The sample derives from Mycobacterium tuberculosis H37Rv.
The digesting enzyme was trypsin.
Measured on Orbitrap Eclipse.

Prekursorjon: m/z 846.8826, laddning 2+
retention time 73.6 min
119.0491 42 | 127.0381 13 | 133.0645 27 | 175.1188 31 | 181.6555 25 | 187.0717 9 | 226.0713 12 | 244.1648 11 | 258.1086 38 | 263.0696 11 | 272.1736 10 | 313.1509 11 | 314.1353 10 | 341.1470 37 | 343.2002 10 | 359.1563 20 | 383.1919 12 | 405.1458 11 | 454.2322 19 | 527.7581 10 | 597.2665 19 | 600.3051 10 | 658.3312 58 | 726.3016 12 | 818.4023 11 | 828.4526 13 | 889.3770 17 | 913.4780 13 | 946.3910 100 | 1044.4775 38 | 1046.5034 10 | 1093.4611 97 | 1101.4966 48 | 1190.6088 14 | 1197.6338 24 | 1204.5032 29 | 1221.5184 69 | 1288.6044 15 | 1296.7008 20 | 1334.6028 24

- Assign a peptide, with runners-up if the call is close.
  ADATLQFGYESGYDR - 0.99

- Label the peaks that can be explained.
  175.1188 (y1), 187.0717 (b2), 258.1086 (b3), 341.1470 (b4-H2O), 343.2002 (TLQ internal), 359.1563 (b4), 454.2322 (b5-H2O), 597.2665 (y5), 600.3051 (b6), 726.3016 (y6), 889.3770 (y7), 946.3910 (y8), 1093.4611 (y9), 1221.5184 (y10), 1334.6028 (y11)

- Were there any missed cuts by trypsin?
  Missed sites: 0.

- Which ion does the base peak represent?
  m/z 946.3910 represents y8, namely the last 8 residues (GYESGYDR), charge 1+.